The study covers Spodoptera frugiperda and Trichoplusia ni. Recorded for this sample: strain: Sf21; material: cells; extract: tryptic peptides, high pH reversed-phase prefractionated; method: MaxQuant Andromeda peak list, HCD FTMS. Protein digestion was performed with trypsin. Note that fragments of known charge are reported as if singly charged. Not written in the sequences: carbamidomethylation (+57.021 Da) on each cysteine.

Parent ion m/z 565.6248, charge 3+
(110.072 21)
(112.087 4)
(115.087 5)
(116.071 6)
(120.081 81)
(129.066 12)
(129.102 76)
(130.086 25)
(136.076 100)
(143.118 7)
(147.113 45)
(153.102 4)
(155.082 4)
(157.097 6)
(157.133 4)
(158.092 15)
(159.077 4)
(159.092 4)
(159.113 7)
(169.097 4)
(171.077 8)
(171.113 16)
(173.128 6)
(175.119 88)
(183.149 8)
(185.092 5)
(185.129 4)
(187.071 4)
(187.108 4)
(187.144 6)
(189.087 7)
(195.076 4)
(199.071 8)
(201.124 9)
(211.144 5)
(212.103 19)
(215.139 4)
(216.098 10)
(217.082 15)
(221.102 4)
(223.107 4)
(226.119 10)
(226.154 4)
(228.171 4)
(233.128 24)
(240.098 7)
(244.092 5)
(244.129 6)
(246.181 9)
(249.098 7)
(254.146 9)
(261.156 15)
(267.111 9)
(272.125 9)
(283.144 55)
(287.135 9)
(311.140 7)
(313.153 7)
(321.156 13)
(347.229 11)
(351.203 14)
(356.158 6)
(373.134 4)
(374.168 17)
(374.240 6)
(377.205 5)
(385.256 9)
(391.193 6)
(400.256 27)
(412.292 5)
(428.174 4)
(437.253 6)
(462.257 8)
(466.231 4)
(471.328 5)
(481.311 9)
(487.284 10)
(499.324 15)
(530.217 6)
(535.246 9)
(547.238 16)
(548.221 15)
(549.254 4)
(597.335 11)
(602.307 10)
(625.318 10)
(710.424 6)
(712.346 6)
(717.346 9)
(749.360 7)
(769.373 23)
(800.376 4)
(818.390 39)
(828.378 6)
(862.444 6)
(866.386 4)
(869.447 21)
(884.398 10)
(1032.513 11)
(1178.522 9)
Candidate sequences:
- KVALSPNTDGSYDTVK - high, 99%
Calculated mass: 1693.8523 Da
Mass error: +0.2 ppm
Intensity explained: 30%
Bond coverage: 12 of 15
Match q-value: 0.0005
Observed mass: 1693.853 Da
Cleavage: one end was not made by the enzyme
Peak annotations:
m/z 136.076: Imm-Y
m/z 129.102: y1-18
m/z 147.113: y1
m/z 130.086: y1-17
m/z 769.373: y7
m/z 499.324: b5
m/z 347.229: y3
m/z 884.398: y8
m/z 625.318: y5
m/z 481.311: b5-18
m/z 246.181: y2
m/z 462.257: y4
m/z 313.153: internal PNT
m/z 710.424: b7
m/z 712.346: y6
m/z 412.292: b4
m/z 211.144: b2-17
m/z 471.328: a5
m/z 228.171: b2
m/z 428.174: internal PNTD
m/z 866.386: y8-18